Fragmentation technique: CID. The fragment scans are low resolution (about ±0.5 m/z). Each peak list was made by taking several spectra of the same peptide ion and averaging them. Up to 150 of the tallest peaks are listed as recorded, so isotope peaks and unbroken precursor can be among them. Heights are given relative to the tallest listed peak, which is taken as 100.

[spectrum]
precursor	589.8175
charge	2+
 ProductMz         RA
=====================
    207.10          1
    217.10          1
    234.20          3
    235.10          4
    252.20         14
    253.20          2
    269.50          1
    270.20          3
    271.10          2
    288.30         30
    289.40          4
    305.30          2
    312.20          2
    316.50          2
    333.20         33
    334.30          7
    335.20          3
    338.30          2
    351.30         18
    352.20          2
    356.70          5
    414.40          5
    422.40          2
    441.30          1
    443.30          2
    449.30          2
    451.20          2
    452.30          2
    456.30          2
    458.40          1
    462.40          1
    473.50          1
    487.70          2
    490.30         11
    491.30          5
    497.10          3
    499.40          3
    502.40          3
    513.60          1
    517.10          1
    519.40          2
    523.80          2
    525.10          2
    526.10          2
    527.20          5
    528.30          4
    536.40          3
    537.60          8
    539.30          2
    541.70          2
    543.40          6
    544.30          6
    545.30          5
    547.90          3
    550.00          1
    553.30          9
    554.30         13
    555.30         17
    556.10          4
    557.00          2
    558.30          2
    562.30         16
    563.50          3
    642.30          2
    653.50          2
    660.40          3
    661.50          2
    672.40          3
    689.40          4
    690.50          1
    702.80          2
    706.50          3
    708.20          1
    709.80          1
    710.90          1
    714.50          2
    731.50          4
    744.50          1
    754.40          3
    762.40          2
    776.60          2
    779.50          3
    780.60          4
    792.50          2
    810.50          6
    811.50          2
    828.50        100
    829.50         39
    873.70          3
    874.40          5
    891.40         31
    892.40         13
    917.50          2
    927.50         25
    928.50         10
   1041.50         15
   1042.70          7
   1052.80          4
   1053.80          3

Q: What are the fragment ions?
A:
| m/z | ion |
|---|---|
| 828.50 | y8 |
| 829.50 | y8 iso1 |
| 333.20 | b3-H2O |
| 891.40 | b9 |
| 288.30 | y2 |
| 927.50 | y9 |
| 351.30 | b3 |
| 562.30 | a6 |
| 1041.50 | y10 |
| 252.20 | b2 |
| 892.40 | b9 iso1 |
| 490.30 | y4 |
| 928.50 | y9 iso1 |
| 1042.70 | y10 iso1 |
| 810.50 | y8-H2O |
| 874.40 | b9-NH3 |
| 235.10 | b2-NH3 |
| 731.50 | y7 |
| 689.40 | b7 |
| 234.20 | b2-H2O |
| 660.40 | y6 |
| 672.40 | b7-NH3 |
| 502.40 | b5-NH3 |
| 270.20 | y2-H2O |
| 352.20 | b3 iso1 |
| 519.40 | b5 |
| 714.50 | y7-NH3 |
| 690.50 | b7 iso1 |

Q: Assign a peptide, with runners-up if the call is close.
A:
  HNVPAAVSDLR | 0.99